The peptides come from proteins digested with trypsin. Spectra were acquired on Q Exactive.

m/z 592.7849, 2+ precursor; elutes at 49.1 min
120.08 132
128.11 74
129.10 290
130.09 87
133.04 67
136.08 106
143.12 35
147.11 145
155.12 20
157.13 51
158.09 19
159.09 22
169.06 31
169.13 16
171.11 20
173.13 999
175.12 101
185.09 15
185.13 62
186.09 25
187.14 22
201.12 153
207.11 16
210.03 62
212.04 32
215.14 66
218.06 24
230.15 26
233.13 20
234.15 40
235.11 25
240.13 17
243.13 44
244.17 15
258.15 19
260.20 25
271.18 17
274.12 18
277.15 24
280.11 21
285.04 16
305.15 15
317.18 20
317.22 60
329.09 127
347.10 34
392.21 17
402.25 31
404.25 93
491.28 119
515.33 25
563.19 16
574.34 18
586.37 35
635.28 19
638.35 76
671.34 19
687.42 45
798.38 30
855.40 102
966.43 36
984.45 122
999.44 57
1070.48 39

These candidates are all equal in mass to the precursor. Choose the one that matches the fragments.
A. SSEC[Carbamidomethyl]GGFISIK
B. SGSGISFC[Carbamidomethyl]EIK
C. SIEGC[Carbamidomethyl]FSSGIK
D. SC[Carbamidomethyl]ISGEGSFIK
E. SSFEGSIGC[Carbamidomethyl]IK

(C)
Matching b and y ions: 2 for A, 2 for B, 10 for C, 2 for D and 2 for E.

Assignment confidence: very strong
Identified fragments:
Imm-F	120.08
y1-H2O+	129.10
y1-NH3+	130.09
Imm-C(cam)	133.04
internal GI-CO	143.12
y1+	147.11
internal GI	171.11
a2+	173.13
b2+	201.12
internal FS-CO	207.11
internal IE-CO	215.14
internal GC[Carbamidomethyl]	218.06
internal FS	235.11
internal SGI-H2O	240.13
internal IE	243.13
internal SGI	258.15
y2+	260.20
y3+	317.22
internal EGC[Carbamidomethyl]-H2O	329.09
internal EGC[Carbamidomethyl]	347.10
y4+	404.25
y5+	491.28
y6+	638.35
y7+	798.38
y8+	855.40
y9-H2O+	966.43
y9+	984.45